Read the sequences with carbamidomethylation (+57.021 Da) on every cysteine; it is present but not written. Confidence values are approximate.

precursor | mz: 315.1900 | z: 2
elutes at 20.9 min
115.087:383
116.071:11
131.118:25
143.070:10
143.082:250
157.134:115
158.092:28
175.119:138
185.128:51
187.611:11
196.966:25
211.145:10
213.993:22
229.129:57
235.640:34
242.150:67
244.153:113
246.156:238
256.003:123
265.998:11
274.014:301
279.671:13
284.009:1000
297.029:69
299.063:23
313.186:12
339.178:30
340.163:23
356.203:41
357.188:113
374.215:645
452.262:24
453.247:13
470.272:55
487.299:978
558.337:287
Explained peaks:
mz,ion
115.087,a2
143.082,b2
157.134,int AL-CO
158.092,y1-NH3
175.119,y1
185.128,int AL
229.129,y2-NH3
235.640,y4-NH3^2+
242.150,int LQ
244.153,y4^2+
246.156,y2
279.671,y5^2+
313.186,int ALQ
356.203,y3-H2O
357.188,y3-NH3
374.215,y3
470.272,y4-NH3
487.299,y4
558.337,y5
Proposed peptide: AALQAR (about even, 50%); else AAIQAR (about even, 50%)
Measured neutral mass: 628.365 Da

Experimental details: Organism: Homo sapiens. Proteins were subjected to digestion with trypsin. Dissociation method: HCD.